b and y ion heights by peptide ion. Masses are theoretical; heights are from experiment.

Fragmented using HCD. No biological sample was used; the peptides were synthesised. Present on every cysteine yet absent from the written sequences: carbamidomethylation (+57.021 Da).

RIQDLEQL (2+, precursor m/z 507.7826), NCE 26
132.102	19 <y(1)+>
257.143	2 <b(4)++>
260.160	17 <y(2)+>
270.192	3 <b(2)+>
313.685	8 <b(5)++>
378.206	13 <b(6)++>
389.203	2 <y(3)+>
398.251	14 <b(3)+>
442.235	2 <b(7)++>
513.278	36 <b(4)+>
626.362	69 <b(5)+>
755.405	100 <b(6)+>
883.463	42 <b(7)+>

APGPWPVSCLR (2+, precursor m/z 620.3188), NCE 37
169.097	9 <b(2)+>
175.119	12 <y(1)+>
226.119	3 <b(3)+>
288.203	1 <y(2)+>
366.197	3 <y(6)++>
459.237	1 <y(7)++>
509.251	1 <b(5)+>
535.266	8 <y(4)+>
584.800	3 <y(10)++>
634.334	6 <y(5)+>
731.387	100 <y(6)+>
917.466	11 <y(7)+>
1014.519	12 <y(8)+>
1071.540	27 <y(9)+>

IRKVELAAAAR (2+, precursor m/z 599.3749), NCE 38
175.119	100 <y(1)+>
246.156	6 <y(2)+>
270.192	26 <b(2)+>
317.193	7 <y(3)+>
370.245	5 <b(6)++>
388.230	10 <y(4)+>
398.287	9 <b(3)+>
405.763	11 <b(7)++>
441.282	16 <b(8)++>
459.267	24 <y(5)+>
464.782	20 <y(9)++>
476.801	7 <b(9)++>
497.356	3 <b(4)+>
512.319	3 <b(10)++>
542.833	21 <y(10)++>
572.352	45 <y(6)+>
626.398	18 <b(5)+>
701.394	61 <y(7)+>
739.482	7 <b(6)+>
800.462	61 <y(8)+>
810.520	14 <b(7)+>
881.557	19 <b(8)+>
928.557	92 <y(9)+>
952.594	23 <b(9)+>
1023.631	18 <b(10)+>

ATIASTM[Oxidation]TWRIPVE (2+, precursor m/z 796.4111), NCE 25
148.060	4 <y(1)+>
173.092	5 <b(2)+>
247.129	4 <y(2)+>
286.176	13 <b(3)+>
344.182	100 <y(3)+>
357.213	18 <b(4)+>
444.245	3 <b(5)+>
457.266	22 <y(4)+>
545.293	1 <b(6)+>
568.282	20 <b(10)++>
613.367	21 <y(5)+>
618.308	2 <y(10)++>
624.824	7 <b(11)++>
653.827	4 <y(11)++>
673.350	7 <b(12)++>
692.328	2 <b(7)+>
710.369	4 <y(12)++>
722.884	4 <b(13)++>
793.376	2 <b(8)+>
799.446	11 <y(6)+>
900.494	12 <y(7)+>
979.455	1 <b(9)+>
1047.529	9 <y(8)+>
1135.556	17 <b(10)+>
1148.577	11 <y(9)+>
1235.609	21 <y(10)+>
1248.641	55 <b(11)+>
1306.646	11 <y(11)+>
1419.730	2 <y(12)+>

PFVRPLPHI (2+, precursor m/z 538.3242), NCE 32
132.102	4 <y(1)+>
245.128	24 <b(2)+>
250.653	4 <b(4)++>
269.161	20 <y(2)+>
299.179	7 <b(5)++>
344.197	2 <b(3)+>
355.721	35 <b(6)++>
366.214	29 <y(3)+>
404.247	41 <b(7)++>
472.777	40 <b(8)++>
489.798	4 <y(8)++>
500.298	12 <b(4)+>
576.350	5 <y(5)+>
597.351	7 <b(5)+>
710.435	100 <b(6)+>
732.452	5 <y(6)+>
807.488	14 <b(7)+>
831.520	18 <y(7)+>
944.547	7 <b(8)+>
978.588	18 <y(8)+>

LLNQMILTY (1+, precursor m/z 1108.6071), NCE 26
227.175	3 <b(2)+>
283.129	2 <y(2)+>
341.218	6 <b(3)+>
396.213	1 <y(3)+>
469.277	22 <b(4)+>
600.317	100 <b(5)+>
640.337	2 <y(5)+>
713.401	88 <b(6)+>
768.396	2 <y(6)+>
826.486	33 <b(7)+>
927.533	22 <b(8)+>

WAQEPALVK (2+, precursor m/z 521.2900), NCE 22
147.113	11 <y(1)+>
246.181	7 <y(2)+>
258.124	53 <b(2)+>
359.265	2 <y(3)+>
386.182	13 <b(3)+>
392.732	21 <y(7)++>
428.250	2 <y(8)++>
430.302	1 <y(4)+>
515.225	10 <b(4)+>
527.355	33 <y(5)+>
656.398	34 <y(6)+>
784.456	100 <y(7)+>
796.399	5 <b(7)+>
855.493	43 <y(8)+>
895.467	6 <b(8)+>

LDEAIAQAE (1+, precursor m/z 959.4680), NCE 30
148.060	4 <y(1)+>
219.098	6 <y(2)+>
229.118	25 <b(2)+>
347.156	8 <y(3)+>
358.161	20 <b(3)+>
418.193	9 <y(4)+>
429.198	100 <b(4)+>
542.282	15 <b(5)+>
613.319	13 <b(6)+>
741.378	9 <b(7)+>
812.415	9 <b(8)+>

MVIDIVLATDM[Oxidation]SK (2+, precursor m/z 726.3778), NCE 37
147.113	7 <y(1)+>
231.116	100 <b(2)+>
234.145	13 <y(2)+>
344.200	12 <b(3)+>
381.180	26 <y(3)+>
459.227	51 <b(4)+>
496.207	22 <y(4)+>
572.311	7 <b(5)+>
597.255	31 <y(5)+>
668.292	40 <y(6)+>
671.380	3 <b(6)+>
781.376	35 <y(7)+>
880.444	25 <y(8)+>
993.529	5 <y(9)+>
1108.555	11 <y(10)+>
1221.640	4 <y(11)+>

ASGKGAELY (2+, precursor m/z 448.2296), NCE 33
159.076	9 <b(2)+>
182.081	100 <y(1)+>
295.165	10 <y(2)+>
301.151	2 <b(7)++>
344.193	5 <b(4)+>
401.214	7 <b(5)+>
472.251	10 <b(6)+>
601.294	41 <b(7)+>
680.361	5 <y(6)+>
714.378	11 <b(8)+>
737.383	5 <y(7)+>
824.415	4 <y(8)+>

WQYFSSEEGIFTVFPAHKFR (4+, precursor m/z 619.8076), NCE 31
175.119	5 <y(1)+>
294.174	4 <y(4)++>
315.145	26 <b(2)+>
322.187	7 <y(2)+>
378.219	48 <y(6)++>
417.233	5 <y(10)+++>
450.282	6 <y(3)+>
451.753	51 <y(7)++>
478.208	14 <b(3)+>
501.288	27 <y(8)++>
551.811	50 <y(9)++>
587.341	8 <y(4)+>
625.346	88 <y(10)++>
658.378	8 <y(5)+>
681.888	6 <y(11)++>
710.398	24 <y(12)++>
712.309	6 <b(5)+>
755.431	100 <y(6)+>
774.920	8 <y(13)++>
799.341	3 <b(6)+>
839.441	2 <y(14)++>
902.500	38 <y(7)+>
926.473	1 <y(16)++>
928.384	7 <b(7)+>
1001.568	13 <y(8)+>
1102.616	8 <y(9)+>
1114.448	11 <b(9)+>
1227.532	1 <b(10)+>
1249.684	2 <y(10)+>

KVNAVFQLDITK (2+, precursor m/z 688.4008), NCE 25
147.113	30 <y(1)+>
228.171	34 <b(2)+>
248.160	66 <y(2)+>
342.214	11 <b(3)+>
361.245	48 <y(3)+>
394.227	2 <b(7)++>
413.251	20 <b(4)+>
476.271	21 <y(4)+>
508.282	7 <b(9)++>
512.319	57 <b(5)+>
564.824	2 <b(10)++>
589.356	16 <y(5)+>
615.348	18 <b(11)++>
624.353	5 <y(11)++>
659.388	18 <b(6)+>
717.414	26 <y(6)+>
787.446	11 <b(7)+>
864.483	93 <y(7)+>
900.530	11 <b(8)+>
963.551	41 <y(8)+>
1015.557	39 <b(9)+>
1034.588	25 <y(9)+>
1128.641	26 <b(10)+>
1148.631	100 <y(10)+>
1229.689	18 <b(11)+>
1247.699	54 <y(11)+>

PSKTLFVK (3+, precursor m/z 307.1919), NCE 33
147.113	100 <y(1)+>
157.097	15 <b(3)++>
185.092	11 <b(2)+>
197.128	6 <y(3)++>
207.621	3 <b(4)++>
246.181	63 <y(2)+>
264.163	1 <b(5)++>
313.187	15 <b(3)+>
393.250	39 <y(3)+>
414.235	11 <b(4)+>
506.334	12 <y(4)+>
527.319	2 <b(5)+>
607.381	24 <y(5)+>

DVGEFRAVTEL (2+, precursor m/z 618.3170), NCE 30
132.102	20 <y(1)+>
215.103	43 <b(2)+>
261.145	6 <y(2)+>
272.124	13 <b(3)+>
362.192	9 <y(3)+>
388.190	3 <b(7)++>
401.167	4 <b(4)+>
488.248	2 <b(9)++>
688.399	8 <y(6)+>
704.336	7 <b(6)+>
775.373	9 <b(7)+>
835.467	28 <y(7)+>
874.442	35 <b(8)+>
964.510	8 <y(8)+>
975.489	26 <b(9)+>
1021.531	100 <y(9)+>
1104.532	25 <b(10)+>